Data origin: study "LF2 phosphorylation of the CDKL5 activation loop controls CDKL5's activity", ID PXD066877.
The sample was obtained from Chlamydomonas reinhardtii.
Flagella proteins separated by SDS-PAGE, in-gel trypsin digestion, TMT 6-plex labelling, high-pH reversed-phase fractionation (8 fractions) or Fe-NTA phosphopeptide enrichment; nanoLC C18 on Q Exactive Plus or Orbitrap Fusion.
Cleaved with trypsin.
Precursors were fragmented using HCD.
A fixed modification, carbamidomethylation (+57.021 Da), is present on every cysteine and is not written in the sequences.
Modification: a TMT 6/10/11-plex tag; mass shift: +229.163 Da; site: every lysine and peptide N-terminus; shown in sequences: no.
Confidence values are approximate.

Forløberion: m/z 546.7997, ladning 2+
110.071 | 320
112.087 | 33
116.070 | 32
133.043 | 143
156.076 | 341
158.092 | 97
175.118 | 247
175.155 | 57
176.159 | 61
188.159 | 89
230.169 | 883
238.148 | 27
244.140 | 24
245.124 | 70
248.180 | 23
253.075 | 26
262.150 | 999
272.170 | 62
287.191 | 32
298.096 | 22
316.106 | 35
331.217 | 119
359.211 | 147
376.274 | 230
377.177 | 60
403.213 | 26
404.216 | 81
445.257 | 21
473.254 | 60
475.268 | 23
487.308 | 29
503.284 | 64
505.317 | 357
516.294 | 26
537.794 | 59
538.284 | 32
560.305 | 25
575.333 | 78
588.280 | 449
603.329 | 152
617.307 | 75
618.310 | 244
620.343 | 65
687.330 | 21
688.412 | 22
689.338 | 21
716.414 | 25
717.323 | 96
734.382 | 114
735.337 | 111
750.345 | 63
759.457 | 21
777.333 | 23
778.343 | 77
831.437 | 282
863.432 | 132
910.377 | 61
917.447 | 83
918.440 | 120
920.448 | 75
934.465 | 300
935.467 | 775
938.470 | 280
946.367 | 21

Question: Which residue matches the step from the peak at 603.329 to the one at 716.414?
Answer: Between the peaks lies a gap of 113.085, matching leucine or isoleucine (L/I), for which the residue mass is 113.084.

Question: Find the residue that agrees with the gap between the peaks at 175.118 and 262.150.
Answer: They sit 87.032 apart, and that matches serine (S) (residue mass 87.032).

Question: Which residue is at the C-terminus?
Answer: R (arginine).

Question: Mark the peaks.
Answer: y1 = 175.118 | y2 = 262.150 | y3 = 377.177 | b1 = 287.191 | b3 = 475.268 | b4 = 603.329 | b5 = 716.414 | b6 = 831.437 | y1-NH3 = 158.092 | y2-H2O = 244.140 | y2-NH3 = 245.124 | a4 = 575.333 | p-H2O(2+) = 537.794 | p-NH3(2+) = 538.284 | Imm-R-NH3 = 112.087 | cleaved tag = 230.169

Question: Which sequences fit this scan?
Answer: GSTQLDSR
Assignment confidence: highly likely, 90%

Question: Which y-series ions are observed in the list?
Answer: y1, y2 and y3.

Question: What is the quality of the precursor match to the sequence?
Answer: m/z calculated: 546.7960. Resulting error: +6.8 ppm.